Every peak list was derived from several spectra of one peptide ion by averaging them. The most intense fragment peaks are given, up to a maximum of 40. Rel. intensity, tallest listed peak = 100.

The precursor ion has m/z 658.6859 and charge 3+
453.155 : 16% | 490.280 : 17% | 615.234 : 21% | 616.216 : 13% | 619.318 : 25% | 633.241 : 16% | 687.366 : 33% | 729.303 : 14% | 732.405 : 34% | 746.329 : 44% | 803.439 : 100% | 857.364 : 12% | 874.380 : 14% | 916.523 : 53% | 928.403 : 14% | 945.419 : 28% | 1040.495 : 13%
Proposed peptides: {"QPEDYIQALIALETELK": "near certain, 99%"}
Molecular formula: C89H144N20O30 | Matched intensity: 93% | Bonds covered: 9 of 16
What each peak is:
453.155 : 16% "b4-NH3" | 490.280 : 17% "y4" | 615.234 : 21% "b5-H2O" | 616.216 : 13% "b5-NH3" | 619.318 : 25% "y5" | 633.241 : 16% "b5" | 687.366 : 33% "?" | 729.303 : 14% "b6-NH3" | 732.405 : 34% "y6" | 746.329 : 44% "b6" | 803.439 : 100% "y7" | 857.364 : 12% "b7-NH3" | 874.380 : 14% "b7" | 916.523 : 53% "y8" | 928.403 : 14% "b8-NH3" | 945.419 : 28% "b8" | 1040.495 : 13% "b9-H2O"

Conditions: Biological source: Zea mays. Ions fragmented via CID.